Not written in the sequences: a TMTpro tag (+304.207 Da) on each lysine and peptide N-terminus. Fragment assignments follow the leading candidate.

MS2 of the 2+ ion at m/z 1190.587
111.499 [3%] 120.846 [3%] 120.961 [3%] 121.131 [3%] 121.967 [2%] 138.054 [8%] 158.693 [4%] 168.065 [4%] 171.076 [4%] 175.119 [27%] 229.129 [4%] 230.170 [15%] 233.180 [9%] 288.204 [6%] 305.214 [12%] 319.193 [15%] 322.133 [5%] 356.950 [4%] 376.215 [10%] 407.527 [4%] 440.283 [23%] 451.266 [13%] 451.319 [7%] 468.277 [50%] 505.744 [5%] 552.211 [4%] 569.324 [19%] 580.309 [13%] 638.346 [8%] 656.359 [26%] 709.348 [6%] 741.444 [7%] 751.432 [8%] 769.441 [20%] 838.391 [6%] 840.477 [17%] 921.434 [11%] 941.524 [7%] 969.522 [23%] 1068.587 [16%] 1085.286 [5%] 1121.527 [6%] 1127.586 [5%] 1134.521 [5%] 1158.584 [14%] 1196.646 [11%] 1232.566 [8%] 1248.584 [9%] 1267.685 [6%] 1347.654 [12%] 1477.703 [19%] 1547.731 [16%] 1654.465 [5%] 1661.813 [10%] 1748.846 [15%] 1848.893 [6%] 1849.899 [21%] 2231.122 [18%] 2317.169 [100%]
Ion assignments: [(175.119, "y1"), (288.204, "y2"), (451.266, "y3"), (580.309, "y4"), (709.348, "y5"), (838.391, "y6"), (468.277, "b1"), (569.324, "b2"), (656.359, "b3"), (769.441, "b4"), (840.477, "b5"), (969.522, "b6"), (1068.587, "b7"), (1196.646, "b8"), (1267.685, "b9"), (921.434, "y7-CH4SO"), (1248.584, "y10-CH4SO"), (1347.654, "y11-CH4SO"), (1547.731, "y13-CH4SO"), (1848.893, "y16-CH4SO"), (638.346, "b3-H2O"), (751.432, "b4-H2O"), (440.283, "a1"), (741.444, "a4"), (941.524, "a6"), (1158.584, "precursor-CH4SO 2+"), (305.214, "cleaved tag")]
Possible sequences: {"YTSIAEVQAQM(ox)EEEYLR": "near certain, 99%"}
Chemical formula: C97[13C]7H163N23[15N]2O36S
Protein match: Striatin-interacting protein 1 (Strip1, Q8C079)
Neutral mass: 2379.159 Da

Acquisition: Species sampled: Mus musculus. Experimental condition: strain: C57BL/6J; genotype: wild type; mixed in run: ages 6, 15, 24 and 30 months. Digestion of the proteins employed trypsin. Recorded on Orbitrap Fusion Lumos.